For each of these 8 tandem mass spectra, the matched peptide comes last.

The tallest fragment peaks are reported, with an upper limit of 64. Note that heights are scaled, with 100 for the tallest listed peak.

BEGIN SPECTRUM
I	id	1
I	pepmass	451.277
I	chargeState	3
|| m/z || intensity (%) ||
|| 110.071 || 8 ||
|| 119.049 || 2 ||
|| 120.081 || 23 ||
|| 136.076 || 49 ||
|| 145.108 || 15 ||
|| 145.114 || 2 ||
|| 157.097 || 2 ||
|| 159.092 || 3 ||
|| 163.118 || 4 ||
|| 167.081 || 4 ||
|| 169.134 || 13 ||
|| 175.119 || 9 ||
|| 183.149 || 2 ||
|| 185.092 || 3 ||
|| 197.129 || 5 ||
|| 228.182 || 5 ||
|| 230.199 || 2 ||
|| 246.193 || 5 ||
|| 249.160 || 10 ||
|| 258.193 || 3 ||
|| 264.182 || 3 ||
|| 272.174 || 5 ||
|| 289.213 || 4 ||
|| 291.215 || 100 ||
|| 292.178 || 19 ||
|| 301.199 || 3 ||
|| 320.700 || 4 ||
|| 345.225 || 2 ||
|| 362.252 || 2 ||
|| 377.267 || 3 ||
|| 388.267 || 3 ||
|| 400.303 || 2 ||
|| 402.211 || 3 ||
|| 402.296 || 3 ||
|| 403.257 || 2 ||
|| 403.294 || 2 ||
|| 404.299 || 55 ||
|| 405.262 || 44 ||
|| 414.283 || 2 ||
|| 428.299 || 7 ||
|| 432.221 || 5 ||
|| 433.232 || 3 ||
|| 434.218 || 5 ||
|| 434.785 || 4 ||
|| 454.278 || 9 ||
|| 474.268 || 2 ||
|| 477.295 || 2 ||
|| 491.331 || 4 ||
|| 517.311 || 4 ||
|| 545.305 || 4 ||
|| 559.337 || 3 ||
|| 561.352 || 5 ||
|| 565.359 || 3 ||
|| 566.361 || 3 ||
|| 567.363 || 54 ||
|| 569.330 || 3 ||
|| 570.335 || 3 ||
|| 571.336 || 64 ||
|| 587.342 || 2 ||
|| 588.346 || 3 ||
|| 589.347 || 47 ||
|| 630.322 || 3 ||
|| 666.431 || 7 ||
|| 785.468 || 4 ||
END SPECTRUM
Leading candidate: (itraq4)-FLPSPVYLK(itraq4) [firm, 99%]
Protein: Glutathione S-transferase Mu 6 (Gstm6, O35660) | Observed mass: 1350.809 Da | Residues the ladder does not order: P3-S4
Ion assignments: {"imm(F)": 120.081, "imm(Y)": 136.076, "intact tag": 145.108, "PS-CO internal": 157.097, "PS-H2O internal": 167.081, "PV-CO internal": 169.134, "PS internal": 185.092, "PV internal": 197.129, "a1": 264.182, "y1": 291.215, "b1": 292.178, "a2": 377.267, "y2": 404.299, "b2": 405.262, "a4": 561.352, "y3": 567.363, "b4-H2O": 571.336, "b4": 589.347, "y4": 666.431, "b6": 785.468}

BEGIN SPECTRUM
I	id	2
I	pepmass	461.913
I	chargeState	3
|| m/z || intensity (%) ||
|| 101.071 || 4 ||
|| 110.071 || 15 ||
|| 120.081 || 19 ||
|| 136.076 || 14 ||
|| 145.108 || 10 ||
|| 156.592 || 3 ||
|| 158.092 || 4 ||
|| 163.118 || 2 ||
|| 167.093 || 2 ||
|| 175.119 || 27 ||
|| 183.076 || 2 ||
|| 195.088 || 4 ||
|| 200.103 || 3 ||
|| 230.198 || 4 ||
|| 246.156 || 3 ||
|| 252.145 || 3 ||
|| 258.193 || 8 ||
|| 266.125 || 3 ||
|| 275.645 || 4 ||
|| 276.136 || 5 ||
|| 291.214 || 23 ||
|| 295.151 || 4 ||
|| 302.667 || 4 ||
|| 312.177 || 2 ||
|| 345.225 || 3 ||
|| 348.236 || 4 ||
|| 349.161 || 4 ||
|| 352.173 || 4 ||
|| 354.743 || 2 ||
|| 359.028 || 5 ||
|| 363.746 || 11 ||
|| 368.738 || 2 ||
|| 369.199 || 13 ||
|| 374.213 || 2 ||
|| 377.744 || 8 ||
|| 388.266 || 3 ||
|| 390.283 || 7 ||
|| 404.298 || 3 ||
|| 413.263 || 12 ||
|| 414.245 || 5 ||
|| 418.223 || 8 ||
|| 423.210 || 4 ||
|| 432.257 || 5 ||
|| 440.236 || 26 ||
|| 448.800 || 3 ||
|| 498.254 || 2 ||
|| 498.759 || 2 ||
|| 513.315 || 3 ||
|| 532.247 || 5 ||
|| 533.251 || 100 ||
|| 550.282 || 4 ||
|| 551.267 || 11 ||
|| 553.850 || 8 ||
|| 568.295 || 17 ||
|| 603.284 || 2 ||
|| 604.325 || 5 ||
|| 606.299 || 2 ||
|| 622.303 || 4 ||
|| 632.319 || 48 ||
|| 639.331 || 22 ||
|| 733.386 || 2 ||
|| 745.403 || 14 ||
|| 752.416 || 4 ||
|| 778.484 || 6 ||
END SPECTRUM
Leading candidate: (itraq4)-LC(cam)DVLAQAGHR [firm, 99%]
Protein: Sulfite oxidase, mitochondrial (Suox, Q8R086) | Observed mass: 1382.717 Da | Residues the ladder does not order: none
Ion assignments: {"imm(Q)": 101.071, "imm(H)": 110.071, "intact tag": 145.108, "y2^2+": 156.592, "y1-NH3": 158.092, "GH-CO internal": 167.093, "y1": 175.119, "GH internal": 195.088, "AQ internal": 200.103, "a1": 230.198, "b1": 258.193, "AGH internal": 266.125, "y5-NH3^2+": 276.136, "y2-NH3": 295.151, "y2": 312.177, "y3-NH3": 352.173, "y3": 369.199, "b2": 418.223, "y4-NH3": 423.210, "y4": 440.236, "b3": 533.251, "y5-NH3": 551.267, "y5": 568.295, "a4": 604.325, "y6-NH3": 622.303, "b4": 632.319, "y6": 639.331, "b5": 745.403, "y7": 752.416}

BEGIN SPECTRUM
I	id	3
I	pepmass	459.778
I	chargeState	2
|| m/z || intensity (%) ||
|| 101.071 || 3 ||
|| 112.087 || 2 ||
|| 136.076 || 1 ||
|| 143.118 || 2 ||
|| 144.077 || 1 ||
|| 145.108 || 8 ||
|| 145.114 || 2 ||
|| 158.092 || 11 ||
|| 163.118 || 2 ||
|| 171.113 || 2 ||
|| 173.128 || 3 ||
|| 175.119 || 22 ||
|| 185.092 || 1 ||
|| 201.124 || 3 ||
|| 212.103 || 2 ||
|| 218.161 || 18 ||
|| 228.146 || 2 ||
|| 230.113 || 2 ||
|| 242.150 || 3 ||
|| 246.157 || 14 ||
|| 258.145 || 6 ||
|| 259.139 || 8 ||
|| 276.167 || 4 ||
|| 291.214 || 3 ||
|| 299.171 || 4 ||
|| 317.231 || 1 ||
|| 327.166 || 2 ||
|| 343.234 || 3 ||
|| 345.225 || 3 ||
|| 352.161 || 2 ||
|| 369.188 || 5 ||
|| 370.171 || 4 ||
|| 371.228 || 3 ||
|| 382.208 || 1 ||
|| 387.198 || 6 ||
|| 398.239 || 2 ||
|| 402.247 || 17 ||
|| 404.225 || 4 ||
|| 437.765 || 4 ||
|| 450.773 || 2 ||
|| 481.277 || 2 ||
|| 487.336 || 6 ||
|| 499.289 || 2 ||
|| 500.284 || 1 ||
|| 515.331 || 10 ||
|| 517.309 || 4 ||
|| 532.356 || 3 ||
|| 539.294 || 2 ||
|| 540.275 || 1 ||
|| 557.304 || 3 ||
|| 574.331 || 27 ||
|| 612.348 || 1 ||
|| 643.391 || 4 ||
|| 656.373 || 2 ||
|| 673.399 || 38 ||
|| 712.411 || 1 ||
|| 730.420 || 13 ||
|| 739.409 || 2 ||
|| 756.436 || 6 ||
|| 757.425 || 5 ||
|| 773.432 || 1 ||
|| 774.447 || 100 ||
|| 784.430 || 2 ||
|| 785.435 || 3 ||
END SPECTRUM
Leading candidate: (itraq4)-TVGLQTR [firm, 99%]
Protein: Very-long-chain 3-oxoacyl-CoA reductase (Hsd17b12, O70503) | Observed mass: 917.541 Da | Residues the ladder does not order: none
Ion assignments: {"imm(Q)": 101.071, "imm(R-NH3)": 112.087, "GL-CO internal": 143.118, "intact tag": 145.108, "y1-NH3": 158.092, "GL internal": 171.113, "y1": 175.119, "QT-H2O internal": 212.103, "a1": 218.161, "QT internal": 230.113, "LQ internal": 242.150, "b1": 246.157, "y2-NH3": 259.139, "y2": 276.167, "GLQ internal": 299.171, "a2": 317.231, "b2": 345.225, "y3-NH3": 387.198, "VGLQ internal": 398.239, "b3": 402.247, "y3": 404.225, "precursor-H2O^2+": 450.773, "a4": 487.336, "y4-NH3": 500.284, "b4": 515.331, "y4": 517.309, "y5-NH3": 557.304, "y5": 574.331, "b5": 643.391, "y6-NH3": 656.373, "y6": 673.399}

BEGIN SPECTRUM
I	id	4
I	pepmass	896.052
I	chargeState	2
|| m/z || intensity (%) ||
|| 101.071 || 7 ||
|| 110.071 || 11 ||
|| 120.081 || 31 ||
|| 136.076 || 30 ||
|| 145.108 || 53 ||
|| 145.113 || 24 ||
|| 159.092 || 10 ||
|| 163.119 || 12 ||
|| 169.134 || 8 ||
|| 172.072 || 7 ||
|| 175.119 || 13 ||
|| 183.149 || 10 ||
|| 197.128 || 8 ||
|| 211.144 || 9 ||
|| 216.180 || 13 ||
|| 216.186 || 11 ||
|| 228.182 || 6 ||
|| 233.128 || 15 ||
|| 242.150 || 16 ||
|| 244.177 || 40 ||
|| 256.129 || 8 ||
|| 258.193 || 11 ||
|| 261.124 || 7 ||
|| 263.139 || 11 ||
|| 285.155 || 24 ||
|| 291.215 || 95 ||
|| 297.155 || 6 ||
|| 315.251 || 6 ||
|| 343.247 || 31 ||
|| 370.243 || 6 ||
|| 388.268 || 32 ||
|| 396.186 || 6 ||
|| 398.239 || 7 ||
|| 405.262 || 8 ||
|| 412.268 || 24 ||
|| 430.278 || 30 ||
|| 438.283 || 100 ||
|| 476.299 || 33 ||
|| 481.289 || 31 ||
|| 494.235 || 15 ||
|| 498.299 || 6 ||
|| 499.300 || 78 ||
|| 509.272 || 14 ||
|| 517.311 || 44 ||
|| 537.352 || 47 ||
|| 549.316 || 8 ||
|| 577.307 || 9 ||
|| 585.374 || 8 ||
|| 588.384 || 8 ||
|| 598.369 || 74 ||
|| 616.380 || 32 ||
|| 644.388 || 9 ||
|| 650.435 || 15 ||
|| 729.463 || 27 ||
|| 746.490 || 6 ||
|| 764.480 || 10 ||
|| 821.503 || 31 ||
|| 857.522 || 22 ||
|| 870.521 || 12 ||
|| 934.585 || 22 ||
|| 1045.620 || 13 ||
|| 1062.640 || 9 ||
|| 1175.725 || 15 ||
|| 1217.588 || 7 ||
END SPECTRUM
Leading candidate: (itraq4)-VVSSVLQLGNIVFK(itraq4) [firm, 99%]
Protein: Myosin-11 (Myh11, O08638) | Observed mass: 1790.089 Da | Residues the ladder does not order: none
Ion assignments: {"imm(Q)": 101.071, "imm(F)": 120.081, "intact tag": 145.108, "GN internal": 172.072, "a1": 216.180, "LQ internal": 242.150, "b1": 244.177, "LGN internal": 285.155, "y1": 291.215, "a2": 315.251, "b2": 343.247, "LGNI internal": 398.239, "b3-H2O": 412.268, "b3": 430.278, "y2": 438.283, "b4-H2O": 499.300, "b4": 517.311, "y3": 537.352, "a5": 588.384, "b5-H2O": 598.369, "b5": 616.380, "y4": 650.435, "b6": 729.463, "y5": 764.480, "y6": 821.503, "b7": 857.522, "y7": 934.585, "y8-NH3": 1045.620, "y8": 1062.640, "y9": 1175.725}

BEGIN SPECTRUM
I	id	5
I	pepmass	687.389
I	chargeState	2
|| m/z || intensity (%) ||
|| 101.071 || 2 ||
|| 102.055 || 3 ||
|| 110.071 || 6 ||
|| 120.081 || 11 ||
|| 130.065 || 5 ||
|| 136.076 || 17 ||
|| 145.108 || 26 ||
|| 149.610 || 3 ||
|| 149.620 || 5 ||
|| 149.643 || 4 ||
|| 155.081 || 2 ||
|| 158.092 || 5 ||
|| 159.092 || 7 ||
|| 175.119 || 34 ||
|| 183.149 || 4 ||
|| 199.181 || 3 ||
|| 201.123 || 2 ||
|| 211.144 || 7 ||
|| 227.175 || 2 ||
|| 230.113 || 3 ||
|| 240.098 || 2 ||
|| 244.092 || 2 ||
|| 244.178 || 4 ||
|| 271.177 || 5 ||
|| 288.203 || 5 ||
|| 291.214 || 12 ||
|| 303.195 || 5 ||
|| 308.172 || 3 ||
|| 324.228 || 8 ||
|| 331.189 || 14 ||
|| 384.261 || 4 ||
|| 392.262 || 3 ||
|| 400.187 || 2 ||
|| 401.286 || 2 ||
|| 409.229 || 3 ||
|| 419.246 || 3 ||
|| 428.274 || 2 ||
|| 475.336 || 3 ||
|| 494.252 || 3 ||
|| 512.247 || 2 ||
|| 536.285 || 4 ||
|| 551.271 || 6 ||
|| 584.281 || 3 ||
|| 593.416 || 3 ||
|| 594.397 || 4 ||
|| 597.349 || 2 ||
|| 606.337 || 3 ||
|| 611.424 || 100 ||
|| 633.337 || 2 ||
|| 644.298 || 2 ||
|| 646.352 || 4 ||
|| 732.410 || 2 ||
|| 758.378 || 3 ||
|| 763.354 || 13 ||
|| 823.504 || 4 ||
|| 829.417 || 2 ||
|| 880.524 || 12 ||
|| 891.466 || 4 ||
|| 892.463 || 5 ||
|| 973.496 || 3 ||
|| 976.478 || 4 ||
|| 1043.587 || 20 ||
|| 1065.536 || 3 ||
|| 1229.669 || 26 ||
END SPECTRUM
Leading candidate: (itraq4)-WYGPDPILIR [firm, 99%]
Observed mass: 1372.763 Da | Residues the ladder does not order: P4-D5, P6-I7
Ion assignments: {"imm(Y)": 136.076, "intact tag": 145.108, "GP internal": 155.081, "y1-NH3": 158.092, "imm(W)": 159.092, "y1": 175.119, "PI-CO internal": 183.149, "IL-CO internal": 199.181, "PI internal": 211.144, "IL internal": 227.175, "y2-NH3": 271.177, "y2": 288.203, "a1": 303.195, "PIL internal": 324.228, "b1": 331.189, "y3-NH3": 384.261, "y3": 401.286, "b2": 494.252, "b3": 551.271, "y5-NH3": 594.397, "y5": 611.424, "b5": 763.354, "y7": 823.504, "y8": 880.524, "b7": 973.496, "y9": 1043.587}

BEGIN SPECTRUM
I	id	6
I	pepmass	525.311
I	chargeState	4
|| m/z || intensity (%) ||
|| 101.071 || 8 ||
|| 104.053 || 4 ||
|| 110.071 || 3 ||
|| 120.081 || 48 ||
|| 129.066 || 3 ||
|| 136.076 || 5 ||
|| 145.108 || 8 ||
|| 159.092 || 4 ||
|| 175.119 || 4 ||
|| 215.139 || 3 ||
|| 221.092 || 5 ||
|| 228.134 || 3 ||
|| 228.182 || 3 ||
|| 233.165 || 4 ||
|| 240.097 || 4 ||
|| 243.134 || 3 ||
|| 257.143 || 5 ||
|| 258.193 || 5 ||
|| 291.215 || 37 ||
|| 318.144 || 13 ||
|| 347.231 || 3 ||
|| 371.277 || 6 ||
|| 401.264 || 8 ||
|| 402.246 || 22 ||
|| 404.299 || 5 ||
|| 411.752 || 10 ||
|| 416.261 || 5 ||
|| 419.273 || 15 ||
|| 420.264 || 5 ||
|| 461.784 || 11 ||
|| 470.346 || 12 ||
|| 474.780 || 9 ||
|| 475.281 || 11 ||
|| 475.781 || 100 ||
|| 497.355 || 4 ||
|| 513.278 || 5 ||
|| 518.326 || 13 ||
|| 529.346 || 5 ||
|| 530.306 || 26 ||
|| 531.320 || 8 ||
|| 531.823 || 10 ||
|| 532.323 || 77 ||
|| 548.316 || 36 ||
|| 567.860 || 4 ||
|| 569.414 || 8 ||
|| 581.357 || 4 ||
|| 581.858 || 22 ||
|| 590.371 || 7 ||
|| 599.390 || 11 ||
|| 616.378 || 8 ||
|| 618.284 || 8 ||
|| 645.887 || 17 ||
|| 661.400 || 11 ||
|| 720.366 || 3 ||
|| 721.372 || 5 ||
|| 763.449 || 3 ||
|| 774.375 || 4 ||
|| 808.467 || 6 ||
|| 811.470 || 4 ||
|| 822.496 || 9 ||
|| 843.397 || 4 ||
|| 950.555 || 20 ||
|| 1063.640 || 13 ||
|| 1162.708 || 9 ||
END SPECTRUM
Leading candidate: (itraq4)-K(itraq4)LYEQLVQFIEQK(itraq4) [firm, 99%]
Observed mass: 2097.215 Da | Residues the ladder does not order: K1-Y3
Ion assignments: {"imm(Q)": 101.071, "imm(F)": 120.081, "imm(Y)": 136.076, "intact tag": 145.108, "IE-CO internal": 215.139, "VQ internal": 228.134, "IE internal": 243.134, "y1": 291.215, "b3^2+": 347.231, "y2-H2O": 401.264, "y2-NH3": 402.246, "b4^2+": 411.752, "y2": 419.273, "b5^2+": 475.781, "y3-H2O": 530.306, "b6^2+": 532.323, "y3": 548.316, "b7^2+": 581.858, "b8^2+": 645.887, "y4": 661.400, "y5": 808.467, "b4": 822.496, "b5": 950.555, "b6": 1063.640, "b7": 1162.708}

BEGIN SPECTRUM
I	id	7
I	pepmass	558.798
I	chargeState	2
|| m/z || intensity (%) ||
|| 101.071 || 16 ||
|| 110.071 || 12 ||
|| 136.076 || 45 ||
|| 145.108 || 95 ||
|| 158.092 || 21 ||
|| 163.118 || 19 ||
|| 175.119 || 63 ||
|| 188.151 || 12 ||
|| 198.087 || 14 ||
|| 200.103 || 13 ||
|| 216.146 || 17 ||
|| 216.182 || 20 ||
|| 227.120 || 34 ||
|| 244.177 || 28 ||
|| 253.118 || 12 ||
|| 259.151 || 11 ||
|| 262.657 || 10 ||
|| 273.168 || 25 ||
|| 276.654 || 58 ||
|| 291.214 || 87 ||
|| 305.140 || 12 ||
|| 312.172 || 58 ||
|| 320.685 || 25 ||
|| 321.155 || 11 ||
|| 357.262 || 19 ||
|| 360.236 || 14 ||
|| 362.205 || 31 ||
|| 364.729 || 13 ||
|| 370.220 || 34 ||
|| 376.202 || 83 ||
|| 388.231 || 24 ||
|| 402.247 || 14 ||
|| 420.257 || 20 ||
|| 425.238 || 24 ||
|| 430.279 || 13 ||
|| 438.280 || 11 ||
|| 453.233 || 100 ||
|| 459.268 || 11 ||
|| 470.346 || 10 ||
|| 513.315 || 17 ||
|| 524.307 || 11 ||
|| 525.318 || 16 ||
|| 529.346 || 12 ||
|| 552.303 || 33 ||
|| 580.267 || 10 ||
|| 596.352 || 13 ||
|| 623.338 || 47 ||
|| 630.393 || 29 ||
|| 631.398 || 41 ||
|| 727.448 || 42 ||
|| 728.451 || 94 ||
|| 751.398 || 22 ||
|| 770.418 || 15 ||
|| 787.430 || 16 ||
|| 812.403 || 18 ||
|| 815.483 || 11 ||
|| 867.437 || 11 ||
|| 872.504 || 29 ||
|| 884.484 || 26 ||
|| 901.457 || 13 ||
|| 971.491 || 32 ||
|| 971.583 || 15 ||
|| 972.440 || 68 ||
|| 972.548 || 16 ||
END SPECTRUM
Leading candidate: (itraq4)-AMSSASFK(itraq4) [good, 90%]
Protein: Testis-specific serine/threonine-protein kinase 2 (Tssk2, O54863) | Observed mass: 1115.581 Da | Residues the ladder does not order: none
Ion assignments: {"intact tag": 145.108, "a1": 188.151, "b1": 216.146, "y1": 291.214, "y2": 438.280, "y3": 525.318, "y4": 596.352, "y6": 770.418, "y7": 901.457}

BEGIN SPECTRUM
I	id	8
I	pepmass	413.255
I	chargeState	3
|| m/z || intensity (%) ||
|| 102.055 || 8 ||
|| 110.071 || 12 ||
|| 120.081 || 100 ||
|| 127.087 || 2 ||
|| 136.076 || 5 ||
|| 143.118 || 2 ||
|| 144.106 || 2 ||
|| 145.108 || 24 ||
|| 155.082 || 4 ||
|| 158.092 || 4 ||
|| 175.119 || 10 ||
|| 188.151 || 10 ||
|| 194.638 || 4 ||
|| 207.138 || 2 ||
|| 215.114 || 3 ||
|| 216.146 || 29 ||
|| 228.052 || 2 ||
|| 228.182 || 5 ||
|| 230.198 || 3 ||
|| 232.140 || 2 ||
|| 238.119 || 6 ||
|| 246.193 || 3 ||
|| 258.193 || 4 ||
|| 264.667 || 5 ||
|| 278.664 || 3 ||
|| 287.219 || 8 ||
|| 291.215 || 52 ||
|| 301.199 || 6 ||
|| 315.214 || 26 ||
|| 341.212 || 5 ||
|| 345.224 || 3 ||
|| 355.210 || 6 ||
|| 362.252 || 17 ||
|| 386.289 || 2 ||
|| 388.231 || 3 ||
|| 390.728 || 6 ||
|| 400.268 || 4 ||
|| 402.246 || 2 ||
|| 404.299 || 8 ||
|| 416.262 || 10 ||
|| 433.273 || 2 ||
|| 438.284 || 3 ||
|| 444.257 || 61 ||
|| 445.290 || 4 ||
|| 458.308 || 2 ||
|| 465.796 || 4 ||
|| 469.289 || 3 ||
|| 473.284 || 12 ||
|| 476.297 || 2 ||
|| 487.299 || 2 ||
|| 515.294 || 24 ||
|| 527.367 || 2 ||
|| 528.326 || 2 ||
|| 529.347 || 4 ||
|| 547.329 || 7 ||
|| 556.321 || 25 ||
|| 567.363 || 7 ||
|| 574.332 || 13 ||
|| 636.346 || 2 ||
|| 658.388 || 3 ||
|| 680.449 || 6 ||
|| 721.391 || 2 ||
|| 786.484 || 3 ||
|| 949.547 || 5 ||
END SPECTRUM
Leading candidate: (itraq4)-YK(itraq4)EALLGR [good, 90%]
Protein: Rho GDP-dissociation inhibitor 1 (Arhgdia, Q99PT1) | Observed mass: 1236.743 Da | Residues the ladder does not order: none
Ion assignments: {"imm(E)": 102.055, "imm(Y)": 136.076, "intact tag": 145.108, "y1-NH3": 158.092, "y1": 175.119, "y2-NH3": 215.114, "y2": 232.140, "y3": 345.224, "b3^2+": 355.210, "b4^2+": 390.728, "y4": 458.308, "y7^2+": 465.796, "y5": 529.347, "y6": 658.388}

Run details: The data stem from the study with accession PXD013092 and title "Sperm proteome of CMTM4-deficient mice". Source species: Mus musculus. Sample conditions: material: sperm; itraq mix: Cmtm4 knockout and wild type. Enzyme used for proteolysis: trypsin. For these measurements the instrument was Q Exactive.